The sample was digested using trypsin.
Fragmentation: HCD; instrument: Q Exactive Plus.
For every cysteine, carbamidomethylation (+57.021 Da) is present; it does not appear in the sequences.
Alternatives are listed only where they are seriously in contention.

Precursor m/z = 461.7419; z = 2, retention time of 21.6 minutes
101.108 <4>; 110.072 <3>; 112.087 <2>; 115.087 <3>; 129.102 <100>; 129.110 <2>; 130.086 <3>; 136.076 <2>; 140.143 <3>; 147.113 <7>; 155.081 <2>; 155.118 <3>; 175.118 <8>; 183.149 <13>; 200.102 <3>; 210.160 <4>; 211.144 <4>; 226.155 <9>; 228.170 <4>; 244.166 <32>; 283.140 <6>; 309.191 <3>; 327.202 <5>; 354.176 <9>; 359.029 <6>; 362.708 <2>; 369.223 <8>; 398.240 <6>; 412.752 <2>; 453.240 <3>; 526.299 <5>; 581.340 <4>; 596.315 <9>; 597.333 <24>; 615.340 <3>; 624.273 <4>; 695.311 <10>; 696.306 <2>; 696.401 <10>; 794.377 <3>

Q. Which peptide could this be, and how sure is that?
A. KVAGAAT[Phospho]PK
P(correct): 99%

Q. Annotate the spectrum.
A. y1 +K (147.113) | y2 +P (244.166) | y6 (624.273) | y7 +A (695.311) | y8 +V (794.377) | b2 +KV (228.170) | y1-H2O (129.102) | y1-NH3 (130.086) | y2-H2O (226.155) | y3-H3PO4 (327.202) | y4-H3PO4 (398.240) | y6-H3PO4 (526.299) | y7-H3PO4 (597.333) | y8-H3PO4 (696.401) | b2-H2O (210.160) | b2-NH3 (211.144) | b7-H3PO4 (581.340) | a1 (101.108) | precursor-H3PO4++ (412.752) | internal AGA (200.102)

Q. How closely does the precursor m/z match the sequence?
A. Theoretical m/z 461.7415; mass error +0.8 ppm.

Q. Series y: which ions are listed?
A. y1, y2, y6, y7 and y8.

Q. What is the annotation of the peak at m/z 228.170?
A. Peak at m/z 228.170, assigned b2: the first 2 residues (KV), charge 1+.